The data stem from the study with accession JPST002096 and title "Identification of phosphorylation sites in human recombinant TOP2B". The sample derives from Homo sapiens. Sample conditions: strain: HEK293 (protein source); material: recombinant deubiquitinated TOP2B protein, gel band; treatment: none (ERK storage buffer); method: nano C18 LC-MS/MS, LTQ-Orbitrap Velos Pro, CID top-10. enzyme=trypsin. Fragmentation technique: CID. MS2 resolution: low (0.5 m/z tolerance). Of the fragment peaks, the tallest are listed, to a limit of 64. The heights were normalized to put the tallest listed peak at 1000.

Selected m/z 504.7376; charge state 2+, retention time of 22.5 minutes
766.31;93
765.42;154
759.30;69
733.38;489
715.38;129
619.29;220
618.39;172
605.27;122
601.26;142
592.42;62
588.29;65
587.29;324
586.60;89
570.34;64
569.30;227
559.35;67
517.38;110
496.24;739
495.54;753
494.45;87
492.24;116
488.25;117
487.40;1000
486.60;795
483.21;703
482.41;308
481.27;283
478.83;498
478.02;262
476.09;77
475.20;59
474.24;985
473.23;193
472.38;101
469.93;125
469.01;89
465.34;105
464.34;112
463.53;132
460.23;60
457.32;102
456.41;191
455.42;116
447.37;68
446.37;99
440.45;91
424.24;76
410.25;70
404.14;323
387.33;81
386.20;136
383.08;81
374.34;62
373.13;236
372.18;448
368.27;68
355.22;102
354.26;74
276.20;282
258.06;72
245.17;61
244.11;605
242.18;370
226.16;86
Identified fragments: 226.16 b2-H2O, 244.11 b2, 258.06 y2-H2O, 276.20 y2, 386.20 y3-H2O, 404.14 y3, 474.24 b4-H2O, 492.24 b4, 495.54 prec-H2O^2, 517.38 y4, 587.29 b5-H2O, 605.27 b5, 715.38 b6-H2O, 733.38 b6, 765.42 y6, 766.31 y6 iso1
Sequences that fit:
#1 ENTFLQEQ (prob. 80%)
#2 ENFTLQEQ (prob. 15%)